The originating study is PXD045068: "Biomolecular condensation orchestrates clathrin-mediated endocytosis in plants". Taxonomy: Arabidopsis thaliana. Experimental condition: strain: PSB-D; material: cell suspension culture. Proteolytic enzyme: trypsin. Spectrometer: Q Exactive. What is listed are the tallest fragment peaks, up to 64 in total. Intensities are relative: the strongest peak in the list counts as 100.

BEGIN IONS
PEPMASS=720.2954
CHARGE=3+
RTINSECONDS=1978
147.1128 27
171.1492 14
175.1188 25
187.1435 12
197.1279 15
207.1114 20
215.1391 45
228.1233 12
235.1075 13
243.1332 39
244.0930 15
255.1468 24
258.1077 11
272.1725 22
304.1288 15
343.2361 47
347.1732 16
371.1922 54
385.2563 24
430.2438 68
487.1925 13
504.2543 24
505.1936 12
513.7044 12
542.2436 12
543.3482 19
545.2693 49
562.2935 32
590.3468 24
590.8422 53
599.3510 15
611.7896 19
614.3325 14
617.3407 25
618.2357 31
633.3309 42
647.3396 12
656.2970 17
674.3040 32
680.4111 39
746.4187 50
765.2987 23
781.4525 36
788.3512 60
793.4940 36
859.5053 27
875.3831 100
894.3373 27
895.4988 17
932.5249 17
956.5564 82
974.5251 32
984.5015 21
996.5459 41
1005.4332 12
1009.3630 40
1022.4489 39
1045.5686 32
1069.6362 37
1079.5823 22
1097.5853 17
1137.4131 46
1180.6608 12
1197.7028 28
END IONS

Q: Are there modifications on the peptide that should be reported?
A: No modification to report.

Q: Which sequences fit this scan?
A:
* FSDHMFEDQFSNEDSAPR, 99%

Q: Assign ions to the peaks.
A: 875.3831: y8, 430.2438: y4, 788.3512: y7, 545.2693: y5, 1137.4131: b9, 1009.3630: b8, 1022.4489: y9, 674.3040: y6, 618.2357: b5, 894.3373: b7, 175.1188: y1, 255.1468: y2-NH3, 765.2987: b6, 272.1725: y2, 207.1114: a2, 656.2970: y6-H2O, 235.1075: b2, 487.1925: b4, 505.1936: b8++, 1005.4332: y9-NH3

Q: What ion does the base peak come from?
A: The annotation at m/z 875.3831 is y8, which stands for the last 8 residues (SNEDSAPR), charge 1+.